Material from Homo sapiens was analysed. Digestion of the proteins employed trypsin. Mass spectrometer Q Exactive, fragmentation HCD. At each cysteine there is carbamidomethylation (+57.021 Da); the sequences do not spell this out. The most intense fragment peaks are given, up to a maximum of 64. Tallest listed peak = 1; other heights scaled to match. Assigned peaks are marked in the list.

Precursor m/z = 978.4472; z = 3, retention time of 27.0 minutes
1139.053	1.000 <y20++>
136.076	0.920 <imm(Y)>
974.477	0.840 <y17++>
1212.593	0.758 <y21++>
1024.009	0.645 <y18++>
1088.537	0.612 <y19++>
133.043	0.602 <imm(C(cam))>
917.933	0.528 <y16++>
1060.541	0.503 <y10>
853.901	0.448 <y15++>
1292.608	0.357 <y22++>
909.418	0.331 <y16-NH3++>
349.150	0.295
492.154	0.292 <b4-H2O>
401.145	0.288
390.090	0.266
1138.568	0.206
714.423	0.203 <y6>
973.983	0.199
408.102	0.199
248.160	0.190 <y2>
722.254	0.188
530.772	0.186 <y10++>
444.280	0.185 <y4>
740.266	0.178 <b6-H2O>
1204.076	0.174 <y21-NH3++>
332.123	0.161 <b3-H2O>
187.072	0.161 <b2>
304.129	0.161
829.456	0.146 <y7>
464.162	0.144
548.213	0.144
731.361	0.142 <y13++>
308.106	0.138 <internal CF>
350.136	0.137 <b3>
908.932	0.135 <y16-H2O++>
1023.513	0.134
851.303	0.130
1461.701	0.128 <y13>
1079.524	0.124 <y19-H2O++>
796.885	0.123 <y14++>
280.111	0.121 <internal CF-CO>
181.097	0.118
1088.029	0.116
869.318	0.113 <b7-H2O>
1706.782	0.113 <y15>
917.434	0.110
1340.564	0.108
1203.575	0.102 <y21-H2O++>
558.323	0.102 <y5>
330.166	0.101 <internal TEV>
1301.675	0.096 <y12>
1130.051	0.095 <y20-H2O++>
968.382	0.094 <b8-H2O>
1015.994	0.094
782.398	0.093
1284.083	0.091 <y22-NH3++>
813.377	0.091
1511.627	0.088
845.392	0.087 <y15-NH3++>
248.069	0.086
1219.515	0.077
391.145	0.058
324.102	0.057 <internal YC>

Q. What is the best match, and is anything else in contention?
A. EGYCFTEVLQNMCQIGSSN[+0.9840]RNPVTK - highly likely, 95%

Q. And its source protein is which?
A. Fibrillin-1 (FBN1, P35555), residues 2336 to 2360.

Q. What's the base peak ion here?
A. Identity of m/z 1139.053: y20++ - the last 20 residues (TEVLQNMCQIGSSNRNPVTK), charge 2+.